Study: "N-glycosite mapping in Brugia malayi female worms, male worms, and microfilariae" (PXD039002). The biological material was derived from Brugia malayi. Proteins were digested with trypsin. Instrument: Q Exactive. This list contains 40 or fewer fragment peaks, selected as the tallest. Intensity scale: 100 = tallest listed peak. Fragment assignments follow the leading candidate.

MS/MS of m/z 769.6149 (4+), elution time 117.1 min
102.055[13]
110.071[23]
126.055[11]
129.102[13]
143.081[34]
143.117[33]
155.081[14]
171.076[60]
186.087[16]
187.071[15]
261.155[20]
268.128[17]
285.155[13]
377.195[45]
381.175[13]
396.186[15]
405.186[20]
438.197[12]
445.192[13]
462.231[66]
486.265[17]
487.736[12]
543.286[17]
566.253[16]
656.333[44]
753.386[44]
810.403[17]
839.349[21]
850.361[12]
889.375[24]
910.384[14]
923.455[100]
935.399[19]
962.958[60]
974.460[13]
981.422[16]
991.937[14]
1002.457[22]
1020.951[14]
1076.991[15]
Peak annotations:
261.155	y3 +GGK
486.265	y5 +PQ
543.286	y6 +G
656.333	y7 +P[+15.9949]
753.386	y8 +P
377.195	y8++
810.403	y9 +G
923.455	y10 +P[+15.9949]
462.231	y10++
962.958	y20++
991.937	b21++
1076.991	b23++ +GI
129.102	y1-H2O
143.117	a2
143.081	int(AA)
155.081	int(PG)
171.076	int(P[+15.9949]G)
186.087	int(GQ)
187.071	int(GE)
268.128	int(GP[+15.9949]P)
381.175	int(P[+15.9949]GP[+15.9949]P)
396.186	int(P[+15.9949]PGQ)
405.186	int(PP[+15.9949]GH)
438.197	int(P[+15.9949]GP[+15.9949]PG)
566.253	int(P[+15.9949]GP[+15.9949]PGQ)
102.055	imm. E
110.071	imm. H
Peptide matches:
1. GLP[+15.9949]GP[+15.9949]PGQSGEAAPP[+15.9949]GHP[+15.9949]GEQGIP[+15.9949]GPP[+15.9949]GPQGGK, very low
2. GLP[+15.9949]GPP[+15.9949]GQSGEAAP[+15.9949]PGHP[+15.9949]GEQGIP[+15.9949]GPP[+15.9949]GPQGGK, very low
The doubt is over which residue is modified.
Measured neutral mass: 3074.430 Da